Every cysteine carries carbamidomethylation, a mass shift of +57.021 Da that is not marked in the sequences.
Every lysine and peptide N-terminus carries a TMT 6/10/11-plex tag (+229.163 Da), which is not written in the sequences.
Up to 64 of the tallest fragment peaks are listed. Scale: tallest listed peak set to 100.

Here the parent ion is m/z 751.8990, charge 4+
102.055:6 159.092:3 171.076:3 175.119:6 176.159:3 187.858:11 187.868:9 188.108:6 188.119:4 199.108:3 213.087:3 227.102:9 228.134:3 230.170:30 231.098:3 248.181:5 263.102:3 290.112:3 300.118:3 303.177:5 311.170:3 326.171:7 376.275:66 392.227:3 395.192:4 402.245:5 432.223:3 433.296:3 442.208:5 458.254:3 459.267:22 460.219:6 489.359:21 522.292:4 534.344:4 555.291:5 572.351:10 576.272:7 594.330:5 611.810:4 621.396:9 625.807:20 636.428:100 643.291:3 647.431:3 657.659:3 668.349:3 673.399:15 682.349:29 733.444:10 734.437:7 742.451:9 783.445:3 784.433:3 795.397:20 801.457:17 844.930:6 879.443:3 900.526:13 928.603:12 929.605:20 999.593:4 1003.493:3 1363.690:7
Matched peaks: 175.119 (y1) | 303.177 (y2) | 402.245 (y3) | 459.267 (y4) | 572.351 (y5) | 673.399 (y6) | 801.457 (y7) | 900.526 (y8) | 999.593 (y9) | 576.272 (b7++) | 625.807 (b8++) | 1363.690 (b9) | 682.349 (b9++) | 795.397 (b11++) | 844.930 (b12++) | 1003.493 (b15++) | 783.445 (y7-H2O) | 784.433 (y7-NH3) | 392.227 (y7-H2O++) | 879.443 (b13-H2O++) | 326.171 (internal PEV) | 643.291 (internal PEVSTE) | 102.055 (E immonium) | 230.170 (intact tag)
Assignment: FFVDHM(+15.99)EVIPEVSTEVVQTLGVQR
Confidence: near certain, 99%
Other candidates: none
Mods: oxidation on M6
Elemental formula: C132[13C]4H215N32[15N]O41S
Monoisotopic mass: 3003.5578 Da
Precursor mass error: +3.0 ppm
Backbone bonds with an ion: 14 of 23
Species: Oceanidesulfovibrio marinus
Neutral mass: 3003.567 Da

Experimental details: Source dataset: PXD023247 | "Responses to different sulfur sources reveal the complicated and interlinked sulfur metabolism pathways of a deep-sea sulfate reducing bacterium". The biological material was derived from Oceanidesulfovibrio marinus. Recorded for this sample: run type: fraction series; strain: CS1; material: cells. Proteolytic enzyme: trypsin. Instrument: Q Exactive Plus, HCD.